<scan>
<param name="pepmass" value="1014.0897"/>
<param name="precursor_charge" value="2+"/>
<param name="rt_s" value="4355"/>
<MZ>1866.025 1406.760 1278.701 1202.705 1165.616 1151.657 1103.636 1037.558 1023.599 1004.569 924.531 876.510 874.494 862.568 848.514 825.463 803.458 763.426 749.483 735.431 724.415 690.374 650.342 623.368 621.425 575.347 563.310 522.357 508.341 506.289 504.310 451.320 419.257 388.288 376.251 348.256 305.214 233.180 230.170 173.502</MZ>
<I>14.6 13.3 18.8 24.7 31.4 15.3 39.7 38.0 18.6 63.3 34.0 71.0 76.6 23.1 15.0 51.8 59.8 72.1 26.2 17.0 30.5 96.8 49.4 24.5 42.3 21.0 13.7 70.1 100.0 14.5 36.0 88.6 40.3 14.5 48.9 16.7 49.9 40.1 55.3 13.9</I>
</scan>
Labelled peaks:
- 451.320: y1 +K(tmtpro)
- 522.357: y2 +A
- 621.425: y3 +V
- 749.483: y4 +Q
- 862.568: y5 +L
- 376.251: b1 +(tmtpro)-A
- 504.310: b2 +Q
- 575.347: b3 +A
- 690.374: b4 +D
- 803.458: b5 +L
- 874.494: b6 +A
- 1037.558: b7 +Y
- 1165.616: b8 +Q
- 1278.701: b9 +L
- 1406.760: b10 +Q
- 348.256: a1
- 305.214: intact tag
Candidate sequences:
#1 (tmtpro)-AQADLAYQLQVAK(tmtpro): high, 99%
Mods: a TMTpro tag on the N-terminus and a TMTpro tag on K13
Calculated mass: 2026.1708 Da
Mass error: -2.9 ppm
Order not shown by the fragments: none

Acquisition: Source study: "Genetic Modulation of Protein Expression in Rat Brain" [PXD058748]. Sample species: Rattus norvegicus. Protein cleavage by trypsin. MS instrument: Orbitrap Fusion | fragmentation: HCD.